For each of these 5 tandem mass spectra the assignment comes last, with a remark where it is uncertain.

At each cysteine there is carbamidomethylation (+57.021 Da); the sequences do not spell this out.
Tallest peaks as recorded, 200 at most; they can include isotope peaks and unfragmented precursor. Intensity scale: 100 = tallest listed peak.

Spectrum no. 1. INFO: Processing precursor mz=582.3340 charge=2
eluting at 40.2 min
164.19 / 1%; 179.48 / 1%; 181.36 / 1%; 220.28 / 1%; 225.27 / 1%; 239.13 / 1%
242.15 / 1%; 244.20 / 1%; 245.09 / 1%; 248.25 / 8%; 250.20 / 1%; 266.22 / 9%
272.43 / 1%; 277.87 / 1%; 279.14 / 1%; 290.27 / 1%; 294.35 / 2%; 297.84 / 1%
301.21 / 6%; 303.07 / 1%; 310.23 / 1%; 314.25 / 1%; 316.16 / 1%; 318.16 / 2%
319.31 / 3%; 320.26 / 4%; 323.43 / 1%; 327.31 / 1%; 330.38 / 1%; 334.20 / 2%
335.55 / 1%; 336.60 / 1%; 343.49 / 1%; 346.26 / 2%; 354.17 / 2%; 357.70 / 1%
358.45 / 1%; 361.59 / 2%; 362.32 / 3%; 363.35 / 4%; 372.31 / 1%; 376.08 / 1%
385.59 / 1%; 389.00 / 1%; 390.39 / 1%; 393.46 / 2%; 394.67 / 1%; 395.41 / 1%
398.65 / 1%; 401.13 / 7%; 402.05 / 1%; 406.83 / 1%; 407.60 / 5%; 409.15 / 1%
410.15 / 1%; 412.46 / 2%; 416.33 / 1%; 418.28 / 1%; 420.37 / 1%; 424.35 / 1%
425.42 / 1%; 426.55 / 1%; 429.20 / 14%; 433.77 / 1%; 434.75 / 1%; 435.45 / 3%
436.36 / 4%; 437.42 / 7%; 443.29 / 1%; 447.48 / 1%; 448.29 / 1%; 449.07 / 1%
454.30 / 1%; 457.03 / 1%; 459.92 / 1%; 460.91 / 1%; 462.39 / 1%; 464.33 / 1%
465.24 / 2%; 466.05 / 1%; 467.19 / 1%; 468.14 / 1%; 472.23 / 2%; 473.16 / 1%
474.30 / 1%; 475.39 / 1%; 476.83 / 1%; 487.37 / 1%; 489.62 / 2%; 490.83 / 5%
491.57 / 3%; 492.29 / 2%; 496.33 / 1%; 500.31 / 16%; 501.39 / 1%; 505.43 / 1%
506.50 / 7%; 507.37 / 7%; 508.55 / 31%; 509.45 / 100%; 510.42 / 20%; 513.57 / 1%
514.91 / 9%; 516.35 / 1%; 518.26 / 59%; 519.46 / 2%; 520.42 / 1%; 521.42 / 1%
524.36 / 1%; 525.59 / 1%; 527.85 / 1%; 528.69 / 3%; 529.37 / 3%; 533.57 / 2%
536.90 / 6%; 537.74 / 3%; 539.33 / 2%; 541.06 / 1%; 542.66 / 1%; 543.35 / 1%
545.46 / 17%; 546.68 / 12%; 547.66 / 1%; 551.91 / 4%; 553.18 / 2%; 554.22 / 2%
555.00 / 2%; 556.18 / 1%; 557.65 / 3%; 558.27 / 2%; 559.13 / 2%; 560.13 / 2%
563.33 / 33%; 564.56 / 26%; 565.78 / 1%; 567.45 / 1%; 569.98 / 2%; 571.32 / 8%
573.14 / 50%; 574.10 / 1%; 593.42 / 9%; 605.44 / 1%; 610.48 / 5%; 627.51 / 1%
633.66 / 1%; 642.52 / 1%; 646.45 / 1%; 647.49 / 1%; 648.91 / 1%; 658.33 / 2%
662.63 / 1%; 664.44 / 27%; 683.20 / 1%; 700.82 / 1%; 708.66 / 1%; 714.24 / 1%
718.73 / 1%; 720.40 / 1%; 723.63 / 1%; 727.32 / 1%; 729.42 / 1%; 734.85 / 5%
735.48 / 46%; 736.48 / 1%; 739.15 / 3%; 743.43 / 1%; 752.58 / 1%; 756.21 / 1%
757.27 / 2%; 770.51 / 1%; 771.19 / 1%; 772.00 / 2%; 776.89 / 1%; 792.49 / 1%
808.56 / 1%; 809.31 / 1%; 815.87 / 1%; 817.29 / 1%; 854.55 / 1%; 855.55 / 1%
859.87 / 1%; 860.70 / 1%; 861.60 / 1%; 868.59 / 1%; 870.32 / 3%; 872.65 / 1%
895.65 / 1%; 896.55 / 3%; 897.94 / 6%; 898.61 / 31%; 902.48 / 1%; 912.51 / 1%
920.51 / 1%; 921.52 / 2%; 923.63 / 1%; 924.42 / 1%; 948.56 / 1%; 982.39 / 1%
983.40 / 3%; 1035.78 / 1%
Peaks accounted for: y4 = 506.50; y5 +S = 593.42; y6 +A = 664.44; y7 +A = 735.48; y8 +Y = 898.61; y9²⁺ +H = 518.26; b3 +AGH = 266.22; b4 +Y = 429.20; b5 +A = 500.31; b6 +A = 571.32; b7 +S = 658.33; b8 +V = 757.27; y9-H2O²⁺ = 509.45; b3-H2O = 248.25; precursor-H2O²⁺ = 573.14; b5 13C = 501.39; y7 13C = 736.48
Possible sequences: {"AGHYAASVIIR[+6.0201]": 0.99}

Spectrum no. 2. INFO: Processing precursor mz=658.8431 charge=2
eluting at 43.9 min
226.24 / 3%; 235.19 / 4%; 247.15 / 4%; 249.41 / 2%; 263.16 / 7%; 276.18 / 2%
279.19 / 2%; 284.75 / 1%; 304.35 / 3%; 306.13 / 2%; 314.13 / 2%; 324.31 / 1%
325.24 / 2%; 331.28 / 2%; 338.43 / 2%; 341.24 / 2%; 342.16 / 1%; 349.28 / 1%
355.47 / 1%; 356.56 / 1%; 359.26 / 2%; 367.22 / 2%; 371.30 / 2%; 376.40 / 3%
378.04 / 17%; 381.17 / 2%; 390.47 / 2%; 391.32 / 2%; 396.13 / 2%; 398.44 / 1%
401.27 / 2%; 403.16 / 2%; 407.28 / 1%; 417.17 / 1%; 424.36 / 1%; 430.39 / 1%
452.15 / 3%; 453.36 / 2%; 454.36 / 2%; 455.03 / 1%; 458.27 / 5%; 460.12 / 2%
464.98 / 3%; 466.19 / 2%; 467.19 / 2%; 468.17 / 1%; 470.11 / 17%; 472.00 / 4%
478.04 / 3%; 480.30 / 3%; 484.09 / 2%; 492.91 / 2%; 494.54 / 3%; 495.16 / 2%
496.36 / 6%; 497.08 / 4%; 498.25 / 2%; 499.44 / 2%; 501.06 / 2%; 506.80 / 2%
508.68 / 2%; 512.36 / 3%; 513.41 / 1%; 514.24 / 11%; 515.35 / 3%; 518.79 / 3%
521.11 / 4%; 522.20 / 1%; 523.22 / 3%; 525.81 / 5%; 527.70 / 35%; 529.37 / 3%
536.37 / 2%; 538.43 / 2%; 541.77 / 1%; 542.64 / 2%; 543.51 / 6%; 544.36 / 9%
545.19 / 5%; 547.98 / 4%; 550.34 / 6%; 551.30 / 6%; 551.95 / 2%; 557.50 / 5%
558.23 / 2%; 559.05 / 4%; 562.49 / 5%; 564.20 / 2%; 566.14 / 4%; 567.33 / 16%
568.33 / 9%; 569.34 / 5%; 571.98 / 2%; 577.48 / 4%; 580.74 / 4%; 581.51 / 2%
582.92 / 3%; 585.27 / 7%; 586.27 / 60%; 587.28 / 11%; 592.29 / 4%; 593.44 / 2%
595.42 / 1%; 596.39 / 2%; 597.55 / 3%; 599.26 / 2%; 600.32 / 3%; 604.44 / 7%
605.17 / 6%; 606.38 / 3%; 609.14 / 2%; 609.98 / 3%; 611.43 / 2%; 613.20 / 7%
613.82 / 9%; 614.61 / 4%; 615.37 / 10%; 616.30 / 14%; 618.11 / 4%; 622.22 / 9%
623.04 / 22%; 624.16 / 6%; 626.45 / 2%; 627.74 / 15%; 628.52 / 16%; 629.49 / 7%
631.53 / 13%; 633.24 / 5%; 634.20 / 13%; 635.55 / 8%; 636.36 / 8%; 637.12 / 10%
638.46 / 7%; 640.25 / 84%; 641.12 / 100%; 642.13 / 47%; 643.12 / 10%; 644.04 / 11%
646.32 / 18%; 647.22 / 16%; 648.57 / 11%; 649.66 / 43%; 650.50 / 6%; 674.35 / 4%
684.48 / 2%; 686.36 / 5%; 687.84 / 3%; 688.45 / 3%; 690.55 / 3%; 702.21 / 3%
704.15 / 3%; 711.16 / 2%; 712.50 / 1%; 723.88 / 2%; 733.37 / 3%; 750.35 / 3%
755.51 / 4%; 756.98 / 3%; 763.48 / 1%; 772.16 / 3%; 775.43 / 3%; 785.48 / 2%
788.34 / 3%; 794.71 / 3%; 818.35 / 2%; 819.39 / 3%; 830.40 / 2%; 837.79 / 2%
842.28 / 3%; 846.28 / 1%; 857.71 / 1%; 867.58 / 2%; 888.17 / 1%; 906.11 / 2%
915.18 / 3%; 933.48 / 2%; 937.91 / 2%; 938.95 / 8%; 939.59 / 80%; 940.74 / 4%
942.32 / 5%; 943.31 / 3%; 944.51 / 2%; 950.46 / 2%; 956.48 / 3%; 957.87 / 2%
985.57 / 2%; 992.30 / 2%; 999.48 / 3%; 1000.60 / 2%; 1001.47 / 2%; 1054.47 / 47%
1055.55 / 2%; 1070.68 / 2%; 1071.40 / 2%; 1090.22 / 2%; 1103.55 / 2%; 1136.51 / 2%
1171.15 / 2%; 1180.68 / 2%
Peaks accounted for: y3 +SVR[+6.0201] = 367.22; y4 +L = 480.30; y5 +S = 567.33; y9 = 939.59; y9²⁺ = 470.11; y10 +D = 1054.47; y10²⁺ = 527.70; b3 +VYD = 378.04; b7 = 750.35; b9 +SL = 950.46; b11 +SV = 1136.51; y6-H2O = 636.36; b5-H2O = 544.36; b8-H2O = 819.39; a2 = 235.19; precursor-H2O²⁺ = 649.66; y9 13C = 940.74; y10 13C = 1055.55
Possible sequences: {"VYDPSTSSLSVR[+6.0201]": 0.60, "anything else": 0.40}

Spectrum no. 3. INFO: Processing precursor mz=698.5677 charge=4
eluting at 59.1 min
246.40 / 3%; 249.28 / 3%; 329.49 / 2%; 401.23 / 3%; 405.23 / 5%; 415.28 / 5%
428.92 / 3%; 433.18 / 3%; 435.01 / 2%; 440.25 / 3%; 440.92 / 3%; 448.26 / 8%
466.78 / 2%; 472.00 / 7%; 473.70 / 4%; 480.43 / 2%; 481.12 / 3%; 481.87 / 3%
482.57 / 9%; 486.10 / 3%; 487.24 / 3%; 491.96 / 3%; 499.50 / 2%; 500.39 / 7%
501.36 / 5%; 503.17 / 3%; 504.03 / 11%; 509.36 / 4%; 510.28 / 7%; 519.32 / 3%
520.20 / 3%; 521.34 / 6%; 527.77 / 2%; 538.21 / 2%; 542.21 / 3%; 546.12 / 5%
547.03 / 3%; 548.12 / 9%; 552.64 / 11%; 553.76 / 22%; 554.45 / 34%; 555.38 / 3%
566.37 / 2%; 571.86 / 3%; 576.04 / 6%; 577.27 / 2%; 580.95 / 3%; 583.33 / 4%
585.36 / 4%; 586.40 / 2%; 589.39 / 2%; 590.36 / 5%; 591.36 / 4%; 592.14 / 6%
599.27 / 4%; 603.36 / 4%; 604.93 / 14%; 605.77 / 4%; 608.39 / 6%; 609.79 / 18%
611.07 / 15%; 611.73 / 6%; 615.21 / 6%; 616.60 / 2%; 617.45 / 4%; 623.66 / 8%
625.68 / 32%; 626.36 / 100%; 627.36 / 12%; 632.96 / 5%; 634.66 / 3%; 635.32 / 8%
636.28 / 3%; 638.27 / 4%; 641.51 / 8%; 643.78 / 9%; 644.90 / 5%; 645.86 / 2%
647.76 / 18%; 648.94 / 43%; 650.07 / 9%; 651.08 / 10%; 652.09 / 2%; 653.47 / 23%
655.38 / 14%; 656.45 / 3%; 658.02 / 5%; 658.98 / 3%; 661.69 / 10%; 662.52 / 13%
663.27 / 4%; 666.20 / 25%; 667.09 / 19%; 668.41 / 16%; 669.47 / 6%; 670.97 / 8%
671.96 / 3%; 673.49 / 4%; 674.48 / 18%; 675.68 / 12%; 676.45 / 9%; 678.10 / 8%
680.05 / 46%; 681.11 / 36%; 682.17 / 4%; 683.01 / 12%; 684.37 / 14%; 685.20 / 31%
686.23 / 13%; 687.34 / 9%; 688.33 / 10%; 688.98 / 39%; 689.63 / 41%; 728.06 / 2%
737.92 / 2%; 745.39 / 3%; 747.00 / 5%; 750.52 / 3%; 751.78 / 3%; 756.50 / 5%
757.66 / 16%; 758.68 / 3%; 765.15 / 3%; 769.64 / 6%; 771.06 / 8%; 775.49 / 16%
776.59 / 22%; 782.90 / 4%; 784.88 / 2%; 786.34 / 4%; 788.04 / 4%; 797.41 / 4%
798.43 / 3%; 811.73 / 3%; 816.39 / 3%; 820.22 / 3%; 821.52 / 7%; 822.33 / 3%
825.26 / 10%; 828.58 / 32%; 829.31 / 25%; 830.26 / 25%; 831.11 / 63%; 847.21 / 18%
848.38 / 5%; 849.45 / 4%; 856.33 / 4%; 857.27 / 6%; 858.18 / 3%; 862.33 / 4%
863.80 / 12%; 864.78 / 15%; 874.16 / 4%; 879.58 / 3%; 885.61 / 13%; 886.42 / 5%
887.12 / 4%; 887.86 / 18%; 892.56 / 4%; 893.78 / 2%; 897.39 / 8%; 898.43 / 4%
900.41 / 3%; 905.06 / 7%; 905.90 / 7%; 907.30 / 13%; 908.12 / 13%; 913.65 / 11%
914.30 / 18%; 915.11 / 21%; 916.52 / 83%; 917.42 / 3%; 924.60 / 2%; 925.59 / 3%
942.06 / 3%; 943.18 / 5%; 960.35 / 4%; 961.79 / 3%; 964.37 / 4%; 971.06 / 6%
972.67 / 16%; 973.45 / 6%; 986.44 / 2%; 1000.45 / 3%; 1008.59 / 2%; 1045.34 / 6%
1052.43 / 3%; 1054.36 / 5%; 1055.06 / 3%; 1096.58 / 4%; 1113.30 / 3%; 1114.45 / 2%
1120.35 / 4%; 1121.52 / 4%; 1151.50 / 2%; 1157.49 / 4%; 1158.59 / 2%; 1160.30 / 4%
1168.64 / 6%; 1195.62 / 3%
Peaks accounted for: y3 +TFK[+6.0201] = 401.23; y14²⁺ = 831.11; y14³⁺ = 554.45; y15²⁺ +N = 887.86; y16²⁺ +G = 916.52; y17³⁺ +L = 648.94; b6 = 684.37; b7 +Y = 847.21; b16²⁺ = 914.30; b6-H2O = 666.20; b7-H2O = 829.31; b12-H2O²⁺ = 641.51; b7 13C = 848.38
Possible sequences: {"QATYGYYLGNPAEFHDSSDHHTFK[+6.0201]": 0.99}

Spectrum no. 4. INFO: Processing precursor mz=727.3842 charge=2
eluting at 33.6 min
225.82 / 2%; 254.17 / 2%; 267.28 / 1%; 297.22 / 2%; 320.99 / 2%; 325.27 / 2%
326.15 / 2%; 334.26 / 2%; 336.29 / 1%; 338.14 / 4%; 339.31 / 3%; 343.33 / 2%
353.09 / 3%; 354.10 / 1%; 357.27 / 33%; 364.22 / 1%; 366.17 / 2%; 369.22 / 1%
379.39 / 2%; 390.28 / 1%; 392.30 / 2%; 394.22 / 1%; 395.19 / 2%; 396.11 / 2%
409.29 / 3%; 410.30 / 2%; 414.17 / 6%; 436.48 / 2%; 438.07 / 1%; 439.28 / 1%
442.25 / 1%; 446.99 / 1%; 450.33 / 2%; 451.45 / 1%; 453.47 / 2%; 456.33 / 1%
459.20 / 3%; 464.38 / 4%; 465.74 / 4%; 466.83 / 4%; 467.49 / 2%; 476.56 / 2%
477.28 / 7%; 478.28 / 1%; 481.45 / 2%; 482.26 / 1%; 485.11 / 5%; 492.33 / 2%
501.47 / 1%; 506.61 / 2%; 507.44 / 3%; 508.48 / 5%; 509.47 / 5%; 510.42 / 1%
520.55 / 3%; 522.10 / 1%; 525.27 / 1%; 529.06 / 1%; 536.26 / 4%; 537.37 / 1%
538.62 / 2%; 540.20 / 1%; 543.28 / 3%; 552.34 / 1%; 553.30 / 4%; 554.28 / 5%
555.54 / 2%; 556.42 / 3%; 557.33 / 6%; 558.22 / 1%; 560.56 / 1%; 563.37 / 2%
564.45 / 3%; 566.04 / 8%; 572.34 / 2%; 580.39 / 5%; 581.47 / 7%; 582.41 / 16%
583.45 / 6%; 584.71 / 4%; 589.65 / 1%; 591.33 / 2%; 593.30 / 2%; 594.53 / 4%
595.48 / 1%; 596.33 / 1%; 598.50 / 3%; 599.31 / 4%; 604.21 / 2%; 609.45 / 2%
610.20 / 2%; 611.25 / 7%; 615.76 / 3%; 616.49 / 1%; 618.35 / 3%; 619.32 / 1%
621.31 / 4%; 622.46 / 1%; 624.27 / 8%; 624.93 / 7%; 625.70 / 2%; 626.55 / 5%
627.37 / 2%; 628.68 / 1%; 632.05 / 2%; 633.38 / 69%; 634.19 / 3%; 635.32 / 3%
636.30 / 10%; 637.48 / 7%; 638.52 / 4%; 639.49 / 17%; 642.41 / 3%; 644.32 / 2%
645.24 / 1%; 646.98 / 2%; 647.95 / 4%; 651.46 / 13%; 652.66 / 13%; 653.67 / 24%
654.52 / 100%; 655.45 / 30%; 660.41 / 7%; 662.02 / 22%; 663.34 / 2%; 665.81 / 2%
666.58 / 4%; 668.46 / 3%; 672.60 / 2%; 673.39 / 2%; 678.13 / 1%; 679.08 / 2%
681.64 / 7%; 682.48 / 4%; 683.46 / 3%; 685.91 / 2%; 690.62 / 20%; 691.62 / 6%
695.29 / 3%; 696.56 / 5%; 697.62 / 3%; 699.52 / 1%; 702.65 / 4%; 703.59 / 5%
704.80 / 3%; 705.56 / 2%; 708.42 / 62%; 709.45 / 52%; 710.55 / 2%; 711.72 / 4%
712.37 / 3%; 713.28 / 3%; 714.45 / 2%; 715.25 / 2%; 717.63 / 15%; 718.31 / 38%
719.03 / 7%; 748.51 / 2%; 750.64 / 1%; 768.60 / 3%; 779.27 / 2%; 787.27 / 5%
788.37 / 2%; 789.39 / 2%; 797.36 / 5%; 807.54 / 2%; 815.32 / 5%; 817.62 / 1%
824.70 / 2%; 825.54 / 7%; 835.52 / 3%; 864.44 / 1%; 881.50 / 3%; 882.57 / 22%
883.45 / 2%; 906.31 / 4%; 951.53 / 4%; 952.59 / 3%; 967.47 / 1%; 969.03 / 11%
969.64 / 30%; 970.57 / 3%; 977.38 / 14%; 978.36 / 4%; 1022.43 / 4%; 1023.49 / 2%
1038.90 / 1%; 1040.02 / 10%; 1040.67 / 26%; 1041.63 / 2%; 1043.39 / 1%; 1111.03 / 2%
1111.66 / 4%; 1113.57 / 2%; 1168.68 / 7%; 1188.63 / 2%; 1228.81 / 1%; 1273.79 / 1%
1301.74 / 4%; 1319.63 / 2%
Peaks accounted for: y4 = 477.28; y5 +R[+6.0201] = 639.49; y6 +E = 768.60; y7 +G = 825.54; y8 +G = 882.57; y9 +S = 969.64; y10 +A = 1040.67; y11 +A = 1111.66; y12 +G = 1168.68; y13²⁺ +P = 633.38; y14²⁺ +G = 662.02; b5 = 414.17; b10 = 815.32; b11 +R[+6.0201] = 977.38; b13 +PN = 1188.63; b14 +L = 1301.74; b14²⁺ = 651.46; y7-H2O = 807.54; b4-H2O = 325.27; b7-H2O = 554.28; b10-H2O = 797.36; precursor-H2O²⁺ = 718.31; y4 13C = 478.28; y8 13C = 883.45; y9 13C = 970.57; b11 13C = 978.36; y10 13C = 1041.63
Possible sequences: {"MGPGAASGGER[+6.0201]PNLK[+6.0201]": 0.99}

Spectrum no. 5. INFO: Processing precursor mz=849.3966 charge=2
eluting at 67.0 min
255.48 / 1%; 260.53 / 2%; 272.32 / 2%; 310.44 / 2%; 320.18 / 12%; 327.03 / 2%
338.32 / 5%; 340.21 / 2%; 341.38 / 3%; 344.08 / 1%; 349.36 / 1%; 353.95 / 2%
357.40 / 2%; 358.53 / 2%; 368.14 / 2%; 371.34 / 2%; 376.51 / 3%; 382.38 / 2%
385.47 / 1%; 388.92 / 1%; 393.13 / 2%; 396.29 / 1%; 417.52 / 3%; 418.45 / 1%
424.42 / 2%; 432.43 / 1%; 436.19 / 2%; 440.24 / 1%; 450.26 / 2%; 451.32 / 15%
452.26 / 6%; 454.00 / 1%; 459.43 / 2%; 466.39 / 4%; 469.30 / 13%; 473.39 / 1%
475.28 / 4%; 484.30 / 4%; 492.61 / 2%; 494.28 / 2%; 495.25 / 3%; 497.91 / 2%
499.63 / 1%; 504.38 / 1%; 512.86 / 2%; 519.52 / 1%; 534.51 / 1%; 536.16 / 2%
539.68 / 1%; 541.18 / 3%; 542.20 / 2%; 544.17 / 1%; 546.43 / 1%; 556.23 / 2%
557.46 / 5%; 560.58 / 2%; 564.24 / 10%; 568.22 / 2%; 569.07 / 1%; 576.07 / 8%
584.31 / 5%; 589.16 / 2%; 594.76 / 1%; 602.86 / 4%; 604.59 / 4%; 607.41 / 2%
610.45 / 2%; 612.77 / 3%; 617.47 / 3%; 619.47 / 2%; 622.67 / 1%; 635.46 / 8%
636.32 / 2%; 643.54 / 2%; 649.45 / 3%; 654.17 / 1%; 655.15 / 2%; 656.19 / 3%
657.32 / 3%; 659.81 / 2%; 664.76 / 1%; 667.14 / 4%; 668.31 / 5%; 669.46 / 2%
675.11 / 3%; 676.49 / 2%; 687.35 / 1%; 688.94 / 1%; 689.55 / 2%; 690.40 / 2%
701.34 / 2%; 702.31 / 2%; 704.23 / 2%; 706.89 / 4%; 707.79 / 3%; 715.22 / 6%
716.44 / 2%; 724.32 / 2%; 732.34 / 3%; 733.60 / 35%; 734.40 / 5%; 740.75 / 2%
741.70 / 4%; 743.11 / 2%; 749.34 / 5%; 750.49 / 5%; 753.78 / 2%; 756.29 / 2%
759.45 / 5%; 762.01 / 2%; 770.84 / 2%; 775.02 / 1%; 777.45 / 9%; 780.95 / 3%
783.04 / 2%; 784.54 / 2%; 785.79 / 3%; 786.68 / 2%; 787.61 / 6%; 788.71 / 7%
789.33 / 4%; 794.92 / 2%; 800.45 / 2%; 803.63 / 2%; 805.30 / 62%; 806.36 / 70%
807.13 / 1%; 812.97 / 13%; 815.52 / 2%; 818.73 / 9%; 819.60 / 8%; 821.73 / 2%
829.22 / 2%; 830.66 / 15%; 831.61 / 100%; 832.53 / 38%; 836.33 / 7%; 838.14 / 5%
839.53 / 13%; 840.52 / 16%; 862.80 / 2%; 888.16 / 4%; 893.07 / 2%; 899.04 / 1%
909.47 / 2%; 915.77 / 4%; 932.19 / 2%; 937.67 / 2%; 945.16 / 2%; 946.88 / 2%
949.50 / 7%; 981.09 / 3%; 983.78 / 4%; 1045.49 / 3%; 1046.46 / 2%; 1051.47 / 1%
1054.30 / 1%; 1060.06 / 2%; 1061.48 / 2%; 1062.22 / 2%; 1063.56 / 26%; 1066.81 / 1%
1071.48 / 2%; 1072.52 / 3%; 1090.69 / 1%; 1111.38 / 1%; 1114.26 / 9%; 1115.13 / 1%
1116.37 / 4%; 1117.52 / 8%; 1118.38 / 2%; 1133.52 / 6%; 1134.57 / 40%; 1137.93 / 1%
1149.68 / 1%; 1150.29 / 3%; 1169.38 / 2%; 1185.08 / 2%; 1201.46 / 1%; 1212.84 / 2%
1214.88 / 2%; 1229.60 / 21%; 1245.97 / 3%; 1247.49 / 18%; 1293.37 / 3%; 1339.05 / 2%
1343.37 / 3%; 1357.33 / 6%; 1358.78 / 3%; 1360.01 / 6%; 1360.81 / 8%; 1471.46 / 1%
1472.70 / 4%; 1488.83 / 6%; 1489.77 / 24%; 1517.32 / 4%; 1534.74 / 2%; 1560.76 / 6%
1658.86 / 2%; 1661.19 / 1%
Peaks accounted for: y2 +CR[+6.0201] = 341.38; y3 +Q = 469.30; y4 +D = 584.31; y7 +SFM = 949.50; y7²⁺ = 475.28; y8 +N = 1063.56; y9 +A = 1134.57; y10 +I = 1247.49; y11 +L = 1360.81; y12 +E = 1489.77; y13 +A = 1560.76; y13²⁺ = 780.95; b3 +HAE = 338.32; b4 +L = 451.32; b5 +I = 564.24; b6 +A = 635.46; b11 = 1229.60; y8-H2O = 1045.49; y9-NH3 = 1117.52; y12-NH3 = 1472.70; b3-H2O = 320.18; b6-H2O = 617.47; b7-NH3 = 732.34; precursor-H2O²⁺ = 840.52; b6 13C = 636.32; y9-NH3 13C = 1118.38
Possible sequences: {"HAELIANSFMDQCR[+6.0201]": 0.99}

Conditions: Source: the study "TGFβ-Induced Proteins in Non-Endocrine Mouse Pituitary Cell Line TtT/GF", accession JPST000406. Sample source (organism): Mus musculus. Cleaved with trypsin. Analysis was carried out on LTQ Orbitrap. Fragment tolerance: 0.5 m/z.